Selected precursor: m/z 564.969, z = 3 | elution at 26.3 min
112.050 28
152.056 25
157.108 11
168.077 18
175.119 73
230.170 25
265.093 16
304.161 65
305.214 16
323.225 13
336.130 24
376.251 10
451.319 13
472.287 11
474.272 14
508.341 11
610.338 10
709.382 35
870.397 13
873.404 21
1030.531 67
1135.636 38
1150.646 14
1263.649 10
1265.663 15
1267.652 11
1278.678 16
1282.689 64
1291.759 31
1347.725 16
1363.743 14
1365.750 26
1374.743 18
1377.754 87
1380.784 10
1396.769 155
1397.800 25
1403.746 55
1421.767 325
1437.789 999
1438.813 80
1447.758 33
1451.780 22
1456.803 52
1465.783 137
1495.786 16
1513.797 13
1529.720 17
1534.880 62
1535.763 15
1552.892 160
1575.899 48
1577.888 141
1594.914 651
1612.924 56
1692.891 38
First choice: [TMTpro]-AS[Phospho]REK[TMTpro]EER
Estimated confidence: 90%
Chemical formula: C55[13C]14H120N17[15N]4O25P
Intensity explained: 7%
Source protein: Pre-mRNA 3'-end-processing factor FIP1 (Fip1l1, Q9D824)
Position in protein: 507-514
Order not fixed by the main ion series: R3-E6
Peaks accounted for: y_1-H2O at 157.108 | y_1 at 175.119 | y_2 at 304.161 | intact tag at 305.214 | b_1 at 376.251 | y_7-H3PO4^2 at 610.338 | y_6 at 1150.646 | b_6-H3PO4 at 1291.759 | prec at 1692.891

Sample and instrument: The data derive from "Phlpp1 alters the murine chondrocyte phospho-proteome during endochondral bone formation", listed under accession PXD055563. Species: Mus musculus. Sample details: material: chondrocytes; extract: phosphopeptide enriched (Fe-NTA); fraction: 02. Cleaved with trypsin. The instrument in this experiment was Orbitrap Fusion Lumos.